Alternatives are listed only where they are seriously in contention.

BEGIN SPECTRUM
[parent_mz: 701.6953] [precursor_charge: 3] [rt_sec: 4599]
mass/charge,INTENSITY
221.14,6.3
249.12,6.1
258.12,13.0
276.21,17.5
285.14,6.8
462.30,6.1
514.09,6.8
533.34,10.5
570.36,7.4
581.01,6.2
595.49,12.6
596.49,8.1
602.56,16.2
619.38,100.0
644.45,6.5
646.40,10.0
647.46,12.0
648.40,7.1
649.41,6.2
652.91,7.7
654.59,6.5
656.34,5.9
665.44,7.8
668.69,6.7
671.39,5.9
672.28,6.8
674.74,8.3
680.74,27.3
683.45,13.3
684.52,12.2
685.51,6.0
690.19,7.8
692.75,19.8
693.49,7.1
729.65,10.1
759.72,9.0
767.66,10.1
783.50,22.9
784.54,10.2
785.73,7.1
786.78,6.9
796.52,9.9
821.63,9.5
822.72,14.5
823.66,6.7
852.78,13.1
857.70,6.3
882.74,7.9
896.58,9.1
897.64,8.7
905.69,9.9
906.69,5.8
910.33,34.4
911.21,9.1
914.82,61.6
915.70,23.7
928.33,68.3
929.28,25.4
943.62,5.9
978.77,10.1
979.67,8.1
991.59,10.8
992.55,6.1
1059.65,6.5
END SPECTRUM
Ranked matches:
1) M(+15.99)HDGLLLFTYLHLAADEK (prob. 99%)
PTMs: oxidation on M1; Elemental formula: C96H147N23O28S; Bonds covered: 14 of 17; From protein: Alanine dehydrogenase (H641_02918, U1F0M3); Measured neutral mass: 2102.064 Da
Assigned peaks: 276.21 [y2], 462.30 [y4], 533.34 [y5], 646.40 [y6], 783.50 [y7], 896.58 [y8], 1059.65 [y9], 581.01 [y10^2], 654.59 [y11^2], 767.66 [y13^2], 852.78 [y15^2], 910.33 [y16^2], 978.77 [y17^2], 285.14 [b2], 570.36 [b5], 683.45 [b6], 796.52 [b7], 943.62 [b8], 729.65 [b12^2], 821.63 [b14^2], 914.82 [b16^2], 665.44 [b6-H2O], 595.49 [b10-H2O^2], 905.69 [b16-H2O^2], 784.54 [y7+i]

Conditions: Species: Cutibacterium granulosum DSM 20700. The digestion used trypsin. The fragmentation method was CID, and the measurements were made on Orbitrap Fusion Lumos. Fragment tolerance: 0.5 m/z.